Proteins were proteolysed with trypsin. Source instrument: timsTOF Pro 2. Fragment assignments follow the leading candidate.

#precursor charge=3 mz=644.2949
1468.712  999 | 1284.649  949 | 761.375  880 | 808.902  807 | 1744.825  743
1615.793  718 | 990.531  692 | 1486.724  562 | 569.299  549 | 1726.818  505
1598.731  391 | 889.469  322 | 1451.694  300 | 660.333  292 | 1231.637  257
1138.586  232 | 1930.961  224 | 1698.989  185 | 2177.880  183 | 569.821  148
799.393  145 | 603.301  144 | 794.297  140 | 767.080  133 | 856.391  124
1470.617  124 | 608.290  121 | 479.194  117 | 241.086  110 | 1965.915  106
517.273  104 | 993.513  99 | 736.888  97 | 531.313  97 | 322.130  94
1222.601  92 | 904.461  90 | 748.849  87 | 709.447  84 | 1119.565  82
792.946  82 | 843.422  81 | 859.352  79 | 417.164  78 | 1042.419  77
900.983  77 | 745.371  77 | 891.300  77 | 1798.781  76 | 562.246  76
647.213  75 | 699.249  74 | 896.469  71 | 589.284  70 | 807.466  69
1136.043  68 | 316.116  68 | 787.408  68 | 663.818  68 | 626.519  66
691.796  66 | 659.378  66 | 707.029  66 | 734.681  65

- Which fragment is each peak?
  1468.712 y11-H2O, 1284.649 y10, 761.375 y6, 1744.825 y13, 1615.793 y12, 990.531 y8, 1486.724 y11, 569.299 y9 2+, 1726.818 y13-H2O, 1598.731 y12-NH3, 889.469 y7, 660.333 y5, 799.393 y12-H2O 2+, 794.297 b6, 479.194 internal EW[+15.9949]F, 1119.565 y9-H2O, 1042.419 b8, 316.116 b3, 691.796 b11-H2O 2+

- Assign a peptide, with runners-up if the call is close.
  DAEEW[+15.9949]FFTKTEELNR (prob. 85%)

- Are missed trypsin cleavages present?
  Missed cleavage count: 1; located after K9.

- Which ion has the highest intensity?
  The signal at m/z 1468.712 is annotated y11-H2O: the last 11 residues (WFFTKTEELNR), charge 1+ after loss of water.